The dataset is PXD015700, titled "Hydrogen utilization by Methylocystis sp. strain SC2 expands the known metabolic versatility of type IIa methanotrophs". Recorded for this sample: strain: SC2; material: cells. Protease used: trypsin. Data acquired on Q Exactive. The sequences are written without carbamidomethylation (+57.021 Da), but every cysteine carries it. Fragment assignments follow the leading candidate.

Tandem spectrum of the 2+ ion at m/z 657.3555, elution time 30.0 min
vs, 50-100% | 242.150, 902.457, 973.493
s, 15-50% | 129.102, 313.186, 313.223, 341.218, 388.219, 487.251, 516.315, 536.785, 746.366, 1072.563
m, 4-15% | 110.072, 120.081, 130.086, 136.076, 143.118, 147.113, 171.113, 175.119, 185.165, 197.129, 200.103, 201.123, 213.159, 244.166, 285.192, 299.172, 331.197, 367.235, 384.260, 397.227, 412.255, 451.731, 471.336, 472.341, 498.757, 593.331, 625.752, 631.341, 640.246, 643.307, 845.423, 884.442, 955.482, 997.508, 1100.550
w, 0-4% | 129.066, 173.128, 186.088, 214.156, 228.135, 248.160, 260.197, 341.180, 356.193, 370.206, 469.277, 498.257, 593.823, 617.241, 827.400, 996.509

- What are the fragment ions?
  129.07 -> b2, 129.10 -> y1-H2O, 130.09 -> y1-NH3, 143.12 -> internal VA-CO, 147.11 -> y1, 171.11 -> internal VA, 185.17 -> internal LV-CO, 213.16 -> internal LV, 214.16 -> a3, 228.14 -> internal VAG, 242.15 -> b3, 313.19 -> y3-H2O, 313.22 -> a4, 331.20 -> y3, 341.22 -> b4, 370.21 -> y4-H2O, 384.26 -> a5, 388.22 -> y4, 412.26 -> b5, 451.73 -> y9²⁺, 469.28 -> b6, 487.25 -> y10²⁺, 516.32 -> y5, 536.79 -> y11²⁺, 593.33 -> y12²⁺, 631.34 -> y6, 746.37 -> y7, 884.44 -> y9-H2O, 902.46 -> y9, 955.48 -> y10-H2O, 973.49 -> y10, 1072.56 -> y11

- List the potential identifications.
  GALVAGVDDKGPSK
Confidence: 0.99
Runners-up: none in contention

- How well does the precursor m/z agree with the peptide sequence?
  Theoretical m/z = 657.3566, thus error = -1.7 ppm.

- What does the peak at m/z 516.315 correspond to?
  It is y5 at m/z 516.315: the last 5 residues (KGPSK), charge 1+.

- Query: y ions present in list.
  y1, y3, y4, y5, y6, y7, y9, y10, y11 and y12.